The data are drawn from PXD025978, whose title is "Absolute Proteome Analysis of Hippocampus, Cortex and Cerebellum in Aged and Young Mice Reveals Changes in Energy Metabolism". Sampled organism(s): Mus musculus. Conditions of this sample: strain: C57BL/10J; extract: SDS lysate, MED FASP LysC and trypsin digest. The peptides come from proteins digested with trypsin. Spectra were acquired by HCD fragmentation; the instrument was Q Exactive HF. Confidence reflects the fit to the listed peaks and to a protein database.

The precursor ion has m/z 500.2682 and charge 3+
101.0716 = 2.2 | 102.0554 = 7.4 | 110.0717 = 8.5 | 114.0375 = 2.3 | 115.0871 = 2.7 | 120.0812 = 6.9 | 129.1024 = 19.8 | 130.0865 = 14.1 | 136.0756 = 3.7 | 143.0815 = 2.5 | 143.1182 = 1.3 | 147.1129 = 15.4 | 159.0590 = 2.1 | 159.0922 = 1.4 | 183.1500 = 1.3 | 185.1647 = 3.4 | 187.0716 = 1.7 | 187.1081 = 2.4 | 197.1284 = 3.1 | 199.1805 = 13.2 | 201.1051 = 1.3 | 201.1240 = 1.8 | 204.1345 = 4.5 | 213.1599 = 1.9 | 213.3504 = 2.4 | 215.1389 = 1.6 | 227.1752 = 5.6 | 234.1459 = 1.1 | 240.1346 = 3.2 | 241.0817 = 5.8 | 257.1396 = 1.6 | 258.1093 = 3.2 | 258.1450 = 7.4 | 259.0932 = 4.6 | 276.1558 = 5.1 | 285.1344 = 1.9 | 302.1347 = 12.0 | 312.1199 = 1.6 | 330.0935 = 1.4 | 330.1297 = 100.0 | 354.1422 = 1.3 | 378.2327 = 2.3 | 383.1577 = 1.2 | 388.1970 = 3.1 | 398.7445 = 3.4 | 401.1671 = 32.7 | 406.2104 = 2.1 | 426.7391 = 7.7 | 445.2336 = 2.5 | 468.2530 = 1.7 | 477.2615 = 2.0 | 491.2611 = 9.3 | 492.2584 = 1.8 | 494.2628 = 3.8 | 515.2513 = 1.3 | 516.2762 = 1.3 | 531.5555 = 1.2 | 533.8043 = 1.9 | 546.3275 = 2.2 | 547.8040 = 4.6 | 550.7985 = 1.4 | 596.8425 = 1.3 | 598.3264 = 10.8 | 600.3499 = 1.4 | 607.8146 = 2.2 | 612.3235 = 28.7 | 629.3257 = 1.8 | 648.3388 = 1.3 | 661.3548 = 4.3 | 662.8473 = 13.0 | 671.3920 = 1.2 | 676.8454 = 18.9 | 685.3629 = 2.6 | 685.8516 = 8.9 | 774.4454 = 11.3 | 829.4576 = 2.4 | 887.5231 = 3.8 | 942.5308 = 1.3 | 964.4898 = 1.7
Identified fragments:
y1 +K	147.1129
y2 +E	276.1558
y8++	516.2762
b4	468.2530
b7++ +LRD	426.7391
b8++ +E	491.2611
b9++ +I	547.8040
b10++ +E	612.3235
b11++ +E	676.8454
y1-H2O	129.1024
y1-NH3	130.0865
y2-H2O	258.1450
b8-NH3	964.4898
a2	197.1284
precursor-H2O+++	494.2628
immonium Q	101.0716
immonium E	102.0554
Possible peptides: {"[Gln->pyro-Glu]-QLSRLRDEIEEK": "very strong, 99%"}
Mods: cyclisation to pyroglutamate on the N-terminus | Formula: C63H107N19O23 | Calculated mass: 1497.7787 Da | Intensity explained: 31% | Precursor neutral mass: 1497.783 Da | Stretches of unproven order: Q1-R4, L5-D7